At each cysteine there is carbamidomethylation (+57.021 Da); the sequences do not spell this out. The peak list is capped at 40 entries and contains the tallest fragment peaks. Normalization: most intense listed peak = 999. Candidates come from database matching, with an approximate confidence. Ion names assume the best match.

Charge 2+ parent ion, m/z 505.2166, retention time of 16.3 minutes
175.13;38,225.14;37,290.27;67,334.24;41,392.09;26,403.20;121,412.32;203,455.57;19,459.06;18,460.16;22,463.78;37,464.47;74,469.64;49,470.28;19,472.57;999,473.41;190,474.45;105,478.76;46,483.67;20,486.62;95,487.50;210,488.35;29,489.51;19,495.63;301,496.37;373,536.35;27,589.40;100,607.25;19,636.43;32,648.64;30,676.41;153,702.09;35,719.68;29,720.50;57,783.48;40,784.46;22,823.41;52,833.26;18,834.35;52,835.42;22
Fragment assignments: {"175.13": "y1", "290.27": "y2", "334.24": "b3", "403.20": "b4-H2O or y3", "412.32": "y7++", "496.37": "parent-H2O++", "536.35": "b5", "589.40": "y5", "607.25": "b6", "676.41": "y6", "720.50": "b7", "823.41": "y7", "835.42": "b8"}
Peptide matches:
1. ADM[Oxidation]SDALDR (prob. 0.99)
PTMs: oxidation on M3
Calculated monoisotopic mass: 1008.4182 Da
Explained intensity: 33%
Order taken from the database: A1-D2

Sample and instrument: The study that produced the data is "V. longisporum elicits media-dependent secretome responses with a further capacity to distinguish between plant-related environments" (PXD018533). Sample species: Verticillium longisporum. Conditions of this sample: strain: Vl43; material: culture supernatant (exoproteome); medium: simulated xylem medium; time: 4 days in test medium after 4 days pre-culture. The digest was prepared with trypsin. Spectra were acquired by CID fragmentation; the instrument was LTQ Orbitrap Velos. Fragment m/z values are accurate only to about 0.5.